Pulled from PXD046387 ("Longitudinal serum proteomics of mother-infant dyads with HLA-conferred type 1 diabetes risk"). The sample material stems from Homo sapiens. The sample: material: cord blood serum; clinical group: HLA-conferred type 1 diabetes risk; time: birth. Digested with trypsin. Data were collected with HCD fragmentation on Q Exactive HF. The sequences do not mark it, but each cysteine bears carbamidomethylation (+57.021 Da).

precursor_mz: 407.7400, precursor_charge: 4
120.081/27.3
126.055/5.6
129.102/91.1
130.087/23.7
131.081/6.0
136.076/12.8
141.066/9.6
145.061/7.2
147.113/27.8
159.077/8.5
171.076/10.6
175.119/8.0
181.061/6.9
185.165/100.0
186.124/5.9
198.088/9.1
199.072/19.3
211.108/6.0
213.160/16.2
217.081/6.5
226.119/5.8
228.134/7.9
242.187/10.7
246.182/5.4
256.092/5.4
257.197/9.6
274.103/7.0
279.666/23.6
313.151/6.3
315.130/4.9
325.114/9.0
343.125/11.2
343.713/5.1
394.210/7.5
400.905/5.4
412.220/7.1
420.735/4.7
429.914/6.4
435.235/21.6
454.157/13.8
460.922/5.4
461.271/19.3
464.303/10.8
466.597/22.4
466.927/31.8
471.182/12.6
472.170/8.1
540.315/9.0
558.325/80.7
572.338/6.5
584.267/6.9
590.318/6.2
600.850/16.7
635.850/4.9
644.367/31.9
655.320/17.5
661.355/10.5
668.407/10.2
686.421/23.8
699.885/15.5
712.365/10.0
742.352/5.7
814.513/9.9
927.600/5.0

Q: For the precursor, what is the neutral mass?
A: Taking the proton mass 1.00728 off the m/z and then multiplying by 4 gives 1626.931 Da.

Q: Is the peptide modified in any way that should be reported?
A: None to report.

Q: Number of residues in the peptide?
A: The peptide has 16 residues.

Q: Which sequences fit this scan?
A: LVQSGSELKKPGASVK 0.99

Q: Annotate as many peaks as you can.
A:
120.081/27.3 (none)
126.055/5.6 (none)
129.102/91.1 (y1-18)
130.087/23.7 (y1-17)
131.081/6.0 (int. AS-28)
136.076/12.8 (none)
141.066/9.6 (int. AS-18)
145.061/7.2 (int. SG)
147.113/27.8 (y1)
159.077/8.5 (int. AS)
171.076/10.6 (none)
175.119/8.0 (none)
181.061/6.9 (none)
185.165/100.0 (a2)
186.124/5.9 (none)
198.088/9.1 (none)
199.072/19.3 (int. SE-18)
211.108/6.0 (none)
213.160/16.2 (b2)
217.081/6.5 (int. SE)
226.119/5.8 (int. PGA)
228.134/7.9 (int. VQ)
242.187/10.7 (int. LK)
246.182/5.4 (y2)
256.092/5.4 (int. GSE-18)
257.197/9.6 (int. KK)
274.103/7.0 (int. GSE)
279.666/23.6 (y6(2+))
313.151/6.3 (int. PGAS)
315.130/4.9 (none)
325.114/9.0 (none)
343.125/11.2 (none)
343.713/5.1 (y7(2+))
394.210/7.5 (none)
400.905/5.4 (y12(3+))
412.220/7.1 (int. PGASV)
420.735/4.7 (none)
429.914/6.4 (y13(3+))
435.235/21.6 (none)
454.157/13.8 (none)
460.922/5.4 (none)
461.271/19.3 (y5)
464.303/10.8 (y9(2+))
466.597/22.4 (none)
466.927/31.8 (none)
471.182/12.6 (none)
472.170/8.1 (none)
540.315/9.0 (y6-18)
558.325/80.7 (y6)
572.338/6.5 (y11(2+))
584.267/6.9 (none)
590.318/6.2 (none)
600.850/16.7 (y12(2+))
635.850/4.9 (y13-17(2+))
644.367/31.9 (y13(2+))
655.320/17.5 (none)
661.355/10.5 (none)
668.407/10.2 (y7-18)
686.421/23.8 (y7)
699.885/15.5 (y14-17(2+))
712.365/10.0 (none)
742.352/5.7 (none)
814.513/9.9 (y8)
927.600/5.0 (y9)

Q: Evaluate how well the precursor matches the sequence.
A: The calculated m/z comes out at 407.7399, for an error of +0.3 ppm.

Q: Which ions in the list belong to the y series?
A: y1, y2, y5, y6, y7, y8, y9, y11, y12 and y13.